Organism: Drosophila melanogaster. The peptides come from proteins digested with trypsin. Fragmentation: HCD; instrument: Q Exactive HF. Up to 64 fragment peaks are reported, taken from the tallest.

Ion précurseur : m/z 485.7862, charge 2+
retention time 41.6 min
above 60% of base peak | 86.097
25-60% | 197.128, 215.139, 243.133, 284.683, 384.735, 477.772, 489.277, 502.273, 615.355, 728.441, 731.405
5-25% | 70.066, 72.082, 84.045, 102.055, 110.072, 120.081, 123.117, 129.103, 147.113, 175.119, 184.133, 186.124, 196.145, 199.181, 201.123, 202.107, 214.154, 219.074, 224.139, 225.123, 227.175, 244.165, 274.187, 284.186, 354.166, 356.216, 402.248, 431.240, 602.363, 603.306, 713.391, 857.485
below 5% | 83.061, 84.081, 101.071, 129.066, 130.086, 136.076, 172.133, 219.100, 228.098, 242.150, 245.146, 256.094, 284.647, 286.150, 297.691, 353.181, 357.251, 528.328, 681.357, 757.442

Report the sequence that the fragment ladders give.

The precursor is at m/z 485.7862, its charge is 2+, and its neutral mass is 969.558 Da.

The y ladder begins at 19.018 (water plus a proton) and is read from the C-terminus:
y1 175.119: +156.101 = R
y3 431.240: +256.121 = perhaps Q + Q
y4 502.273: +71.033 = A
y5 615.355: +113.082 = L/I
y6 728.441: +113.086 = L/I
y7 857.485: +129.044 = E
Mass difference, last y ion to MH+: 113.08 = L/I

The b series is read from the N-terminus and starts from a proton (1.007):
b2 243.133: +242.126 = a gap that could be E + L/I, or K + N
b3 356.216: +113.083 = L/I

Result: LELLA[256.121]R, incomplete where a mass is shown. L is written for L/I.

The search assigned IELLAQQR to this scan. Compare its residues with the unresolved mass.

The gap of 256.121 is QQ, calculated 256.117.
The peptide's calculated mass is 969.561 Da.

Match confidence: 0.99
Assignments: 84.045 (imm. E-18) | 86.097 (imm. L/I) | 101.071 (imm. Q) | 102.055 (imm. E) | 175.119 (y1) | 215.139 (a2) | 225.123 (b2-18) | 243.133 (b2) | 286.150 (y2-17) | 356.216 (b3) | 431.240 (y3) | 502.273 (y4) | 615.355 (y5) | 728.441 (y6) | 857.485 (y7)